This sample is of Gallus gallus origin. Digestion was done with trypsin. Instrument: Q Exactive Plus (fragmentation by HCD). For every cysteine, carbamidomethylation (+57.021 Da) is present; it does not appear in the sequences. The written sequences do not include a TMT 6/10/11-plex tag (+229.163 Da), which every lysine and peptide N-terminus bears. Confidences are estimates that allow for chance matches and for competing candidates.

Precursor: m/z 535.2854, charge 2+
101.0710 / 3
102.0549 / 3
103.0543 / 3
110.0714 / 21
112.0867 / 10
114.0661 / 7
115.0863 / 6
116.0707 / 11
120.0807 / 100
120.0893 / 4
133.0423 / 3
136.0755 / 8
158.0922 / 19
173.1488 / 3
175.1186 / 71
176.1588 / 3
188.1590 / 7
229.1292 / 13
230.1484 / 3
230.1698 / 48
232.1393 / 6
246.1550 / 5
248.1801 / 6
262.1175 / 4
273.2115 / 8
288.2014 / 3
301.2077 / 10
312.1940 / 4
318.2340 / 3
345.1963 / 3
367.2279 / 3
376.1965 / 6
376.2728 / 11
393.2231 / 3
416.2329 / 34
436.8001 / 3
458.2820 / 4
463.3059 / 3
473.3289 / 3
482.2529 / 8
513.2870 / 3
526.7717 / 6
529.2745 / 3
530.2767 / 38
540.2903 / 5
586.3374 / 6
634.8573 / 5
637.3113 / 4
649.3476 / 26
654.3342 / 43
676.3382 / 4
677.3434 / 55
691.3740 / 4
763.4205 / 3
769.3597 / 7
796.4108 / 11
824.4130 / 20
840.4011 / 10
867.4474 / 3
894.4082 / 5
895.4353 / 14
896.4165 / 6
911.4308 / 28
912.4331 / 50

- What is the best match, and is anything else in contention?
  AN(+0.98)NFFAR
Assignment confidence: 0.99
Not ruled out: n/a

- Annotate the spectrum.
  112.0867 imm. R-NH3; 120.0807 imm. F; 158.0922 y1-NH3; 175.1186 y1; 229.1292 y2-NH3; 230.1698 tag ion; 246.1550 y2; 262.1175 int(NF); 273.2115 a1; 301.2077 b1; 376.1965 y3-NH3; 393.2231 y3; 416.2329 b2; 526.7717 precursor-NH3^2; 530.2767 b3; 540.2903 y4; 637.3113 y5-NH3; 649.3476 a4; 654.3342 y5; 677.3434 b4; 769.3597 y6; 796.4108 a5; 824.4130 b5

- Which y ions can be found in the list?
  y1, y2, y3, y4, y5 and y6.

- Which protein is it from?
  CDC42 effector protein 1 (CDC42EP1, A0A8V0YPR1), residues 67 to 73.